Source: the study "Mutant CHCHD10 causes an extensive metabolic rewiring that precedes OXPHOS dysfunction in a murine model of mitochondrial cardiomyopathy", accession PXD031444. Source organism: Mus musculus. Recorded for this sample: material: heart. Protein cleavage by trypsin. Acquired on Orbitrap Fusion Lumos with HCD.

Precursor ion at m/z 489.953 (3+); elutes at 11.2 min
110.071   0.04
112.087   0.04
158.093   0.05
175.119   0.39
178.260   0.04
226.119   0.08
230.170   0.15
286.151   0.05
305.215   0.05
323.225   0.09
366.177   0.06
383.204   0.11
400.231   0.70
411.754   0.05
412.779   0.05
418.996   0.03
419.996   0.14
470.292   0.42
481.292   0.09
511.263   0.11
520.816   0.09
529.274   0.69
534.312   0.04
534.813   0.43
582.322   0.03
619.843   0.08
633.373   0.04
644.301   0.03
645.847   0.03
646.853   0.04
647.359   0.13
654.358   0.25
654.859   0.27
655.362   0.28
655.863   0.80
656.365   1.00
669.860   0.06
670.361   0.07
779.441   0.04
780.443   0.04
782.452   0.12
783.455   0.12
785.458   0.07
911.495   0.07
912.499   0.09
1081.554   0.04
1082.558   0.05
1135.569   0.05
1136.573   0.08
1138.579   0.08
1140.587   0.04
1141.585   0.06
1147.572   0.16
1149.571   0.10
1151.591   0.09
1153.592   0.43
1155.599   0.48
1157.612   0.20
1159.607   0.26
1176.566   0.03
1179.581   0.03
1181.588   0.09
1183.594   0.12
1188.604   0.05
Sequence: (+304.21)-SK(+304.21)DEPQR (very high, 98%)
Modified residues: a TMTpro tag on the N-terminus and a TMTpro tag on K2 | Formula: C50[13C]14H108N14[15N]4O20 | Calculated monoisotopic mass: 1466.8338 Da | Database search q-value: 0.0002 | Taxon: Mus musculus | Measured neutral mass: 1466.837 Da | Stretches of unproven order: S1-K2, P5-Q6
Fragment ions:
| m/z | ion |
|---|---|
| 112.09 | imm R-NH3 |
| 158.09 | y1-NH3 |
| 175.12 | y1 |
| 286.15 | y2-NH3 |
| 305.22 | cleaved tag |
| 383.20 | y3-NH3 |
| 400.23 | y3 |
| 412.78 | b2²⁺ |
| 470.29 | b3²⁺ |
| 511.26 | y4-H2O |
| 529.27 | y4 |
| 534.81 | b4²⁺ |
| 644.30 | y5 |